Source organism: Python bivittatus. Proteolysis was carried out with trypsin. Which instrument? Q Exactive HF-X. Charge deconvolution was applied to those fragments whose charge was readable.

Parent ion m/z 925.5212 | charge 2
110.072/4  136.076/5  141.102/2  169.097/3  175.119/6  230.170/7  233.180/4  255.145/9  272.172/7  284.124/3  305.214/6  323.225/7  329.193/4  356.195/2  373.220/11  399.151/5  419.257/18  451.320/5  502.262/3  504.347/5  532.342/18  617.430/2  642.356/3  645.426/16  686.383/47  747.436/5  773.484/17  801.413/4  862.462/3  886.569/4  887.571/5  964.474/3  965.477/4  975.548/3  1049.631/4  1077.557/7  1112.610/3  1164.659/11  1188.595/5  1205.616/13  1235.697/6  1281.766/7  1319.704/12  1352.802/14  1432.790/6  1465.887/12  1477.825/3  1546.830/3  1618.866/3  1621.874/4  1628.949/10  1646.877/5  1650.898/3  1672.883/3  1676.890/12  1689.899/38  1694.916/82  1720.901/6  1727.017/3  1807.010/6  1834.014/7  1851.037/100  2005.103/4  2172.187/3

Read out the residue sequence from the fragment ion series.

Precursor record: m/z 925.5212 | charge 2+ | neutral mass 1849.028 Da.

From the C-terminus, the y series, with water plus one proton (19.018) as its origin:
y1 175.119: +156.101 = R
y2 272.172: +97.053 = P
y3 373.220: +101.048 = T
y4 502.262: +129.042 = E
y6 686.383: +184.121 = a mass that would fit A + L/I
y7 801.413: +115.030 = D
y8 964.474: +163.061 = Y
y9 1077.557: +113.083 = L/I
y10 1205.616: +128.059 = Q
MH+ - last y ion: 644.42 = a gap of unknown composition

b ladder, starting at 1.007 for a proton, read from the N-terminus:
b1 419.257: +418.250 = N with the terminal +304.21
b2 532.342: +113.085 = L/I
b3 645.426: +113.084 = L/I
b4 773.484: +128.058 = Q
b5 886.569: +113.085 = L/I
b6 1049.631: +163.062 = Y
b7 1164.659: +115.028 = D
b8 1235.697: +71.038 = A
b10 1477.825: +242.128 = a mass that would fit E + L/I
Remainder from the last b ion to MH+ minus water: 354.20 = a gap of unknown composition

Across the two ladders, b 1235.697 to the complement of y 502.262: 113.08 = L/I

The peptide assignment is [+304.2071]-NLIQLYDAIETPR, for which the calculated mass is 1849.027 Da. The steps do not tell L from I, so the letters chosen there are not shown by the ladders.

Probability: 99%
Peak labels:
imm. Y 136.076
y1 175.119
y2-NH3 255.145
y2 272.172
cleaved tag 305.214
y3-NH3 356.195
y3 373.220
b1 419.257
y4 502.262
a2 504.347
b2 532.342
a3 617.430
b3 645.426
y6 686.383
b4 773.484
y7 801.413
b5 886.569
y8 964.474
b6 1049.631
y9 1077.557
b7 1164.659
y10-NH3 1188.595
y10 1205.616
b8 1235.697
b10 1477.825